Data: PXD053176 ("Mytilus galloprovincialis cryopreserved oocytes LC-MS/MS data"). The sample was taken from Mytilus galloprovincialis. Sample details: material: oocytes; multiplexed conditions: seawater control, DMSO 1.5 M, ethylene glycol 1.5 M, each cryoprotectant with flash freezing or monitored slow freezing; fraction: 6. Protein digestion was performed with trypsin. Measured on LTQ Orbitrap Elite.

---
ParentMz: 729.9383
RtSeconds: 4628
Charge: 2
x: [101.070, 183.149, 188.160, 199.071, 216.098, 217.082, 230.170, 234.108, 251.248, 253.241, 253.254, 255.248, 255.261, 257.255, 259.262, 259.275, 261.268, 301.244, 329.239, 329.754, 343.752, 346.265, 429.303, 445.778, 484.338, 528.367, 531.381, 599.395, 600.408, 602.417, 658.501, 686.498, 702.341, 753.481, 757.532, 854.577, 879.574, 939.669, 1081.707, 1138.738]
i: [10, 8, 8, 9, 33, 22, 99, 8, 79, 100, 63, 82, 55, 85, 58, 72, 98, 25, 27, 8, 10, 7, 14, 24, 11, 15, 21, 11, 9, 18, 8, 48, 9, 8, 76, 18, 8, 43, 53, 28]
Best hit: [TMT6plex]-VK[TMT6plex]APLNGSQS (prob. 0.99)
Modified residues: a TMT 6/10/11-plex tag on the N-terminus and a TMT 6/10/11-plex tag on K2; Chemical formula: C58[13C]8H113N15[15N]2O19; Calculated mass: 1457.8608 Da; Intensity explained: 34%; Bonds covered: 8 of 9; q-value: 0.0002; Order not shown by the fragments: Q9-S10
Annotation: 230.170 [intact tag]; 757.532 [b3]; 1081.707 [b6]; 686.498 [b2]; 216.098 [y2-H2O]; 1138.738 [b7]; 329.239 [b1]; 301.244 [a1]; 217.082 [y2-NH3]; 854.577 [b4]; 484.338 [b5²⁺]; 101.070 [imm Q]; 702.341 [y7]; 234.108 [y2]; 658.501 [a2]